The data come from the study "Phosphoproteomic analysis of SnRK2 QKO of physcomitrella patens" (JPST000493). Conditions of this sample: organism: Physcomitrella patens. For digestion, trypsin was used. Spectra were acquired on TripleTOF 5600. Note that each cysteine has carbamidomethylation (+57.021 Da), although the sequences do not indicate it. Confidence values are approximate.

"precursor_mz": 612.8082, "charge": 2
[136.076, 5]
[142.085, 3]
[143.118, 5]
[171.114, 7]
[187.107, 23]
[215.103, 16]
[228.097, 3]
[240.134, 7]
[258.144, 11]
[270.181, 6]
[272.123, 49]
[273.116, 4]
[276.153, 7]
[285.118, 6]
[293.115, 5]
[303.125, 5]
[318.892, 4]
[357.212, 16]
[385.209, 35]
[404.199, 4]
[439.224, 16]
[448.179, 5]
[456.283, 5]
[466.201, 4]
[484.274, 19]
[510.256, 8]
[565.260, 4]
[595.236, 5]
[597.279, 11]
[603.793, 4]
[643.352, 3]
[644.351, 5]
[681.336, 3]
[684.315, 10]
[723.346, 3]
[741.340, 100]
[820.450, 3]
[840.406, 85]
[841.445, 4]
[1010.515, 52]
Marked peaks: 276.153 (y2+ +EK); 439.224 (y3+ +Y); 510.256 (y4+ +A); 597.279 (y5+ +S); 684.315 (y6+ +S); 741.340 (y7+ +G); 840.406 (y8+ +V); 1010.515 (y10+ +GL); 215.103 (b2+ +DV); 272.123 (b3+ +G); 385.209 (b4+ +L); 484.274 (b5+ +V); 258.144 (y2-H2O+); 187.107 (a2+); 357.212 (a4+); 456.283 (a5+); 603.793 (prec-H2O++); 143.118 (int(GL-CO)); 171.114 (int(GL)); 270.181 (int(VGL)); 136.076 (Imm-Y)
Peptide call: DVGLVGSSAYEK (99%)
PTMs: none
Formula: C53H85N13O20
Calculated mass: 1223.6034 Da
Intensity explained: 86%
Bond coverage: 9 of 11
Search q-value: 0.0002
Measured neutral mass: 1223.602 Da
Stretches of unproven order: D1-V2, E11-K12